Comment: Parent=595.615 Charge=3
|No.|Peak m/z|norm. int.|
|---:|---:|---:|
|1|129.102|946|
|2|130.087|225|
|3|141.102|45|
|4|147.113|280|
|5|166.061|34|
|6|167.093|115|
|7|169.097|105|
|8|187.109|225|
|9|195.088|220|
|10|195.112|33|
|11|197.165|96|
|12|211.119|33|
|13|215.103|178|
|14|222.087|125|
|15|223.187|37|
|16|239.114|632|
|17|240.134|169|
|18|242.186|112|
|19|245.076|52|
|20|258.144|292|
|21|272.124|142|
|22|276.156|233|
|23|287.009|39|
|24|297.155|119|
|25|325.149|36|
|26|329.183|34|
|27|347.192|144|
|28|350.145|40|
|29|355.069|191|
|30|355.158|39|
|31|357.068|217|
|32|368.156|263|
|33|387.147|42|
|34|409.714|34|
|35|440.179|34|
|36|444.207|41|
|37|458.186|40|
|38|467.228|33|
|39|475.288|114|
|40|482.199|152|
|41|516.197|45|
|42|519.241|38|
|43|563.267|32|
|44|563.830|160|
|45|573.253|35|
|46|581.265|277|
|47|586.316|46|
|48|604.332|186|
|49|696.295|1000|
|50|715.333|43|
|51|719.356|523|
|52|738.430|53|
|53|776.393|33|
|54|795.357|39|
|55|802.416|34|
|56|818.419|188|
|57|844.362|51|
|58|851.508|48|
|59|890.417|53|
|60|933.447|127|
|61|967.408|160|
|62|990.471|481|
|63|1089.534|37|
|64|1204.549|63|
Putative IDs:
* THEGGVDVGDVDEKAEK | confident, 99%
Bonds covered: 14 of 16 | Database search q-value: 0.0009 | Measured neutral mass: 1783.823 Da | Residues the ladder does not order: T1-H2
Peak assignments: 129.102: y1-H2O, 130.087: y1-NH3, 147.113: y1, 187.109: internal-VD-CO, 211.119: a2, 215.103: internal-VD, 239.114: b2, 245.076: internal-DE, 258.144: y2-H2O, 272.124: internal-GVD, 276.156: y2, 329.183: y3-H2O, 347.192: y3, 350.145: b3-H2O, 368.156: b3, 387.147: internal-DVGD, 409.714: y7^2, 444.207: internal-DEKA, 467.228: y8^2, 475.288: y4, 482.199: b5, 581.265: b6, 586.316: y5-H2O, 604.332: y5, 696.295: b7, 719.356: y6, 795.357: b8, 818.419: y7, 933.447: y8, 967.408: b10, 990.471: y9, 1089.534: y10, 1204.549: y11

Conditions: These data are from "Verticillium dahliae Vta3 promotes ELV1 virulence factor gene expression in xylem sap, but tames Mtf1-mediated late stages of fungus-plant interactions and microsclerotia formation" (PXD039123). The specimen is from Verticillium dahliae JR2. The sample: strain: JR2; material: mycelium; medium: potato dextrose medium; time: 5 days growth; extract: GFP-Trap pull-down eluate. Digested with trypsin. MS/MS acquired on Q Exactive HF. Fragments with a clear isotope pattern were recalculated as singly charged ions.